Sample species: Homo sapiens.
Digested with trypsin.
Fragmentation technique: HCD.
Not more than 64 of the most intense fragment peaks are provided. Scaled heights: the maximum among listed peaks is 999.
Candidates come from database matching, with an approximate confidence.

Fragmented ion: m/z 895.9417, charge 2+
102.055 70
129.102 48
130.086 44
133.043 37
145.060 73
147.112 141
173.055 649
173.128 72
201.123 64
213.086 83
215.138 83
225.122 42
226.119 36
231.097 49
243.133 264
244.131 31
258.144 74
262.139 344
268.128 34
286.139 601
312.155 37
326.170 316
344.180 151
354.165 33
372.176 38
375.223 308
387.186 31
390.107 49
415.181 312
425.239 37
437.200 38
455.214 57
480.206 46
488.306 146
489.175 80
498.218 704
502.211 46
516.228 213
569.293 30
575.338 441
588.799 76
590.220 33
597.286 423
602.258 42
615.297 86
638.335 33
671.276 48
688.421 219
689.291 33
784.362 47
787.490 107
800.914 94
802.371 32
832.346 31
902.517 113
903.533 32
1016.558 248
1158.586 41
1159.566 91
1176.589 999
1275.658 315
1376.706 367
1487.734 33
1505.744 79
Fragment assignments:
102.055: imm(E)
129.102: y1-H2O
130.086: y1-NH3
133.043: imm(C(cam))
145.060: a1
147.112: y1
173.055: b1
173.128: int TV-CO
201.123: int TV
213.086: int ET-H2O
215.138: int LE-CO
225.122: int LE-H2O
231.097: int ET
243.133: int LE
244.131: y2-H2O
258.144: a2
262.139: y2
268.128: b2-H2O
286.139: b2
326.170: int LET-H2O
344.180: int LET
375.223: y3
387.186: a3
390.107: int C(+57.02)ND
415.181: b3
488.306: y4
489.175: int VC(+57.02)ND
498.218: b4-H2O
516.228: b4
575.338: y5
588.799: y10++
597.286: b5-H2O
615.297: b5
638.335: y11++
688.421: y6
787.490: y7
800.914: y14-H2O++
902.517: y8
1016.558: y9
1158.586: y10-H2O
1159.566: y10-NH3
1176.589: y10
1275.658: y11
1376.706: y12
1487.734: y13-H2O
1505.744: y13
First choice: (+43.01)-ELETVC(+57.02)NDVLSLLDK
Reliability: high, 99%
Other candidates: none close
Chemical formula: C75H127N19O29S
Error: -4.4 ppm
Matched intensity: 93%
Order not fixed by the main ion series: none